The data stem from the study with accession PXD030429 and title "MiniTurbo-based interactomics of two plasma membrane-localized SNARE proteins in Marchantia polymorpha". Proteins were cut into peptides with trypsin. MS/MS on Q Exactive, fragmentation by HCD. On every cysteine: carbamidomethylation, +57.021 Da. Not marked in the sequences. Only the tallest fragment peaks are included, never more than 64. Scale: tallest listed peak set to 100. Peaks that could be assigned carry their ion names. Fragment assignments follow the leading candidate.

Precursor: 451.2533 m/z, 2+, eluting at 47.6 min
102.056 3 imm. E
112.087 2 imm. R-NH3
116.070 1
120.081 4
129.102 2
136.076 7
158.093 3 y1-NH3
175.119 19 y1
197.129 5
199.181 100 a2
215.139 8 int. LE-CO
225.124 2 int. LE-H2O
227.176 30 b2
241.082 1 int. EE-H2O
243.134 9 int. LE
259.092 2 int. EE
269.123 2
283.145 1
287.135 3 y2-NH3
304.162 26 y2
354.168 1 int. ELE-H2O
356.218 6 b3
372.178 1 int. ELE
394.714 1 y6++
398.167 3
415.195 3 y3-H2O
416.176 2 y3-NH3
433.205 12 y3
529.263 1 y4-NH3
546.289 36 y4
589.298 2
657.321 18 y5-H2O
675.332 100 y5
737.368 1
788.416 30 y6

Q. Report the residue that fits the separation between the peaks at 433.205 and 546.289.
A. For a gap of 113.084, the match is leucine or isoleucine (L/I), with residue mass 113.084.

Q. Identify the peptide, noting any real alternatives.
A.
  LLELEER | firm, 99%

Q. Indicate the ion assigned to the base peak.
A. m/z 199.181 is identified as a2, representing the first 2 residues (LL), charge 1+, minus CO.

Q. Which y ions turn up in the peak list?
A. y1, y2, y3, y4, y5 and y6.

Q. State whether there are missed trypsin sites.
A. It has none.

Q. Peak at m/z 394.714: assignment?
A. m/z 394.714 is due to y6++, that is, the last 6 residues (LELEER), charge 2+.